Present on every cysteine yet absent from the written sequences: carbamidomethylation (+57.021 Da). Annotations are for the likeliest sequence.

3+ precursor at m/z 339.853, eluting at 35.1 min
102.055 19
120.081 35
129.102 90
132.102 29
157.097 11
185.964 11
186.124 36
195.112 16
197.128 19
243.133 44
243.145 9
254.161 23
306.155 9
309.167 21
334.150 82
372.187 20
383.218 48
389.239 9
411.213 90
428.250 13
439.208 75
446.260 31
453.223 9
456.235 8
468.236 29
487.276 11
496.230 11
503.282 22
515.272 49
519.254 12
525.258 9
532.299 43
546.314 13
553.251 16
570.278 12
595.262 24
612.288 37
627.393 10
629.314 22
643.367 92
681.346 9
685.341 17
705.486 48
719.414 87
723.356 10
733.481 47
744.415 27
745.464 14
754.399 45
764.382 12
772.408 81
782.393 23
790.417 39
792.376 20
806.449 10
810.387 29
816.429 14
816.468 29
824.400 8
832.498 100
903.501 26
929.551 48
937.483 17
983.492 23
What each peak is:
| m/z | ion |
|---|---|
| 515.272 | b4 |
| 243.133 | y2-H2O |
| 612.288 | b6-NH3 |
| 120.081 | imm F |
| 446.260 | y4 |
| 132.102 | y1 |
| 903.501 | y8 |
| 503.282 | y5 |
| 629.314 | b6 |
| 102.055 | imm E |
| 428.250 | y4-H2O |
| 487.276 | a4 |
| 806.449 | y7 |
| 389.239 | y3 |
| 306.155 | b6-H2O^2 |
Proposed peptide: NPRFGGKEL, probability 0.99
Modified residues: none | Molecular formula: C45H72N14O13 | Share of listed intensity explained: 19% | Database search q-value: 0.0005 | Protein match: DNA replication licensing factor MCM6 (MCM6, Q14566) | Protein's organism: Homo sapiens | Precursor neutral mass: 1016.537 Da

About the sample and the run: Taxon: Homo sapiens. Prep note: protease digestion skipped. Instrument of acquisition: Orbitrap Fusion Lumos.